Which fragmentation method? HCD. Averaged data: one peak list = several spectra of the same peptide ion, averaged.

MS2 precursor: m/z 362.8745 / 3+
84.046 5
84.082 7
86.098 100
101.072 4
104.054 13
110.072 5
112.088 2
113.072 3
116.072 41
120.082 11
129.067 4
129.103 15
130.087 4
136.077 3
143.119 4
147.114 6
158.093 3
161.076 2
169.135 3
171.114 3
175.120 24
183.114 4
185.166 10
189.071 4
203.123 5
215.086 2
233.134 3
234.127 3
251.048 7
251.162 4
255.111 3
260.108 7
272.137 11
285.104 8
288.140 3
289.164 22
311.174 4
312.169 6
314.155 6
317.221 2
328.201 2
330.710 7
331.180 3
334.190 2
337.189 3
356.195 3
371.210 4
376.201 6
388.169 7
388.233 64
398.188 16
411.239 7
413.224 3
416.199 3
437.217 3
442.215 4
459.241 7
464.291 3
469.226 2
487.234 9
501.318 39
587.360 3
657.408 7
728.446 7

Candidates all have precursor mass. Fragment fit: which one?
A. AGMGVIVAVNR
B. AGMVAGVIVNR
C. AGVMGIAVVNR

The answer is B, AGMVAGVIVNR.

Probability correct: 99%
Peak labels: [(86.098, "imm. L/I"), (101.072, "a2+"), (104.054, "imm. M"), (112.088, "imm. R-NH3"), (129.067, "b2+"), (143.119, "int. VA-CO"), (158.093, "y1-NH3+"), (161.076, "int. GM-CO"), (171.114, "int. VA"), (175.120, "y1+"), (189.071, "int. GM"), (251.162, "y4++"), (260.108, "b3+"), (272.137, "y2-NH3+"), (288.140, "int. GMV"), (289.164, "y2+"), (371.210, "y3-NH3+"), (388.233, "y3+"), (459.241, "a6+"), (469.226, "b6-H2O+"), (487.234, "b6+"), (501.318, "y4+"), (657.408, "y6+"), (728.446, "y7+")]